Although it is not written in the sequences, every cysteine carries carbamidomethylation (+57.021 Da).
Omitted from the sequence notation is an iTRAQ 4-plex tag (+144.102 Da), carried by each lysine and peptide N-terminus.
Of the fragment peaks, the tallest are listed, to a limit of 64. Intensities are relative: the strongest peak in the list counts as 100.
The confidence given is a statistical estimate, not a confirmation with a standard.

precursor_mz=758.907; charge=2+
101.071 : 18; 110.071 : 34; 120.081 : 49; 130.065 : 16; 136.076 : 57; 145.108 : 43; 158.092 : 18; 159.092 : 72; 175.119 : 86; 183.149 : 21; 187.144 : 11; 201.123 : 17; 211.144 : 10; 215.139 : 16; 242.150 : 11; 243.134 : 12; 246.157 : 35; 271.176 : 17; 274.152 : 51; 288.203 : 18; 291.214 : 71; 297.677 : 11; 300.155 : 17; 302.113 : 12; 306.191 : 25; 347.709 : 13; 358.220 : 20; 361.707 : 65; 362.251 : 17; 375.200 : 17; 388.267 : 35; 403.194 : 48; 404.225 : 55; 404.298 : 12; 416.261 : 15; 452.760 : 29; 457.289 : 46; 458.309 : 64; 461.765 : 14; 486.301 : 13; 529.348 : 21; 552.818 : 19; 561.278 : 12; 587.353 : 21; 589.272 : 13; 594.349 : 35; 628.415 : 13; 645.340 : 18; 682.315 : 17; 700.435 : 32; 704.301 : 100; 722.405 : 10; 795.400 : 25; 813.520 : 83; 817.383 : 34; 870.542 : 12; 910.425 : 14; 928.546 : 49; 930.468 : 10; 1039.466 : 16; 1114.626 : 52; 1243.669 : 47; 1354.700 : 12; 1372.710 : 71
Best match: EEWDIIEGLIR 99%
Modifications: only the fixed ones
Formula: C66[13C]3H109N16[15N]O21
Explained intensity: 50%
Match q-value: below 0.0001
Order not shown by the fragments: G8-L9
What each peak is: y1 (175.119) | y2 (288.203) | y4 (458.309) | y5 (587.353) | y6 (700.435) | y7 (813.520) | y8 (928.546) | y9 (1114.626) | y10 (1243.669) | b1 (274.152) | b2 (403.194) | b3 (589.272) | b4 (704.301) | b5 (817.383) | b6 (930.468) | y1-NH3 (158.092) | y2-NH3 (271.176) | a1 (246.157) | a2 (375.200) | a3 (561.278) | internal-IE-CO (215.139) | internal-IE (243.134) | internal-IEG (300.155) | internal-WD (302.113) | immonium W (159.092) | cleaved tag (145.108)

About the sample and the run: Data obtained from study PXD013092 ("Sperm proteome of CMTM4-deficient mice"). Source organism: Mus musculus. Recorded for this sample: material: sperm; itraq mix: Cmtm4 knockout and wild type. The digesting enzyme was trypsin. Mass spectrometer: Q Exactive.